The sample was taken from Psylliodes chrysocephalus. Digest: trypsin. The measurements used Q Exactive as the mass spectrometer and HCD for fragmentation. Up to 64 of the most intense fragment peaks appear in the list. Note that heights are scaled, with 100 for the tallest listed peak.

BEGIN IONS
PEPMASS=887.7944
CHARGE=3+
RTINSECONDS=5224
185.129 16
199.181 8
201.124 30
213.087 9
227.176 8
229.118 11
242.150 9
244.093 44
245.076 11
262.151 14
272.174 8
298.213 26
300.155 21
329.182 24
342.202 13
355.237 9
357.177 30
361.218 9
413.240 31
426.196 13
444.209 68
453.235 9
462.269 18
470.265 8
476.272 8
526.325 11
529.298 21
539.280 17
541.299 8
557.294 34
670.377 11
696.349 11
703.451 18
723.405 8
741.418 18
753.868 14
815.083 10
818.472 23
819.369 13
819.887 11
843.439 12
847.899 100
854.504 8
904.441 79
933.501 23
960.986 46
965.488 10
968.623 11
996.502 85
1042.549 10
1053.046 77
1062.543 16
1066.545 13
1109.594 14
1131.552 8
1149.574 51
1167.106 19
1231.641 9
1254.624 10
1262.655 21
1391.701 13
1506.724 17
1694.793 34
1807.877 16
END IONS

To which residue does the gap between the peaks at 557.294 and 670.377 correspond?
A residue mass of 113.084, that of leucine or isoleucine (L/I), matches the observed gap of 113.083.

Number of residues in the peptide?
Peptide length = 24 residues.

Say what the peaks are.
| m/z | ion |
|---|---|
| 262.151 | y2 +SR |
| 361.218 | y3 +V |
| 462.269 | y4 +T |
| 703.451 | y6 +KL |
| 818.472 | y7 +D |
| 933.501 | y8 +D |
| 1062.543 | y9 +E |
| 1149.574 | y10 +S |
| 1262.655 | y11 +L |
| 1391.701 | y12 +E |
| 696.349 | y12^2 |
| 1506.724 | y13 +D |
| 753.868 | y13^2 |
| 1694.793 | y15 +GM |
| 847.899 | y15^2 |
| 1807.877 | y16 +L |
| 904.441 | y16^2 |
| 960.986 | y17^2 +I |
| 996.502 | y18^2 +A |
| 1053.046 | y19^2 +I |
| 1109.594 | y20^2 +I |
| 1167.106 | y21^2 +D |
| 201.124 | b2 +SL |
| 329.182 | b3 +Q |
| 444.209 | b4 +D |
| 557.294 | b5 +I |
| 670.377 | b6 +I |
| 741.418 | b7 +A |
| 854.504 | b8 +I |
| 426.196 | b4-18 |
| 539.280 | b5-18 |
| 723.405 | b7-18 |
| 529.298 | a5 |
| 185.129 | int(IA) |
| 199.181 | int(II-28) |
| 227.176 | int(II) |
| 229.118 | int(DI) |
| 242.150 | int(LQ) |
| 244.093 | int(QD) |
| 245.076 | int(DE) |
| 298.213 | int(IIA) |
| 342.202 | int(DII) |
| 355.237 | int(AILG) |
| 357.177 | int(LQD) |
| 413.240 | int(DIIA) |

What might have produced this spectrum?
SLQDIIAILGMDELSEDDKLTVSR, probability 0.99

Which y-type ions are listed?
y2, y3, y4, y6, y7, y8, y9, y10, y11, y12, y13, y15, y16, y17, y18, y19, y20 and y21.

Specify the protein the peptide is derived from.
ATP synthase subunit beta (PSYICH_LOCUS10510, A0A9P0GE64), residues 423 to 446.

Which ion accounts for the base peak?
The signal at m/z 847.899 corresponds to y15^2, namely the last 15 residues (GMDELSEDDKLTVSR), charge 2+.